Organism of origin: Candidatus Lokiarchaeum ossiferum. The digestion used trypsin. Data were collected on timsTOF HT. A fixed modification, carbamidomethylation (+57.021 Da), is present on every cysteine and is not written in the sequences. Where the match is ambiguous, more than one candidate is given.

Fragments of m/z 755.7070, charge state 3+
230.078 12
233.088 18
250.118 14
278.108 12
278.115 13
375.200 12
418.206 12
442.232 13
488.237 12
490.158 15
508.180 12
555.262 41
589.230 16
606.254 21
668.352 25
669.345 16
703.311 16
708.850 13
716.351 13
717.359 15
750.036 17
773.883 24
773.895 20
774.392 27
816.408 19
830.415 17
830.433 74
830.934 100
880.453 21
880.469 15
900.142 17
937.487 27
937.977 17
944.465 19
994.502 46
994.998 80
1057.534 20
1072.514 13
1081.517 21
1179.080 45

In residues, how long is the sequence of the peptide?
Residues: 19.

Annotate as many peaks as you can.
418.206 (y4+), 555.262 (y5+ +H), 668.352 (y6+ +I), 944.465 (y8+ +EF), 1057.534 (y9+ +I), 773.883 (y13++), 830.433 (y14++ +L), 937.487 (y16++ +DV), 994.502 (y17++ +N), 278.115 (b2+ +NY), 606.254 (b5+ +NDV), 490.158 (b4-NH3+), 589.230 (b5-NH3+), 250.118 (a2+), 750.036 (precursor-NH3+++), 442.232 (int. NDVL), 830.934 (y14++ 13C), 994.998 (y17++ 13C)

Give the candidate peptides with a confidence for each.
NYNDVLNFEVIEFIHEGGR
Estimated confidence: confident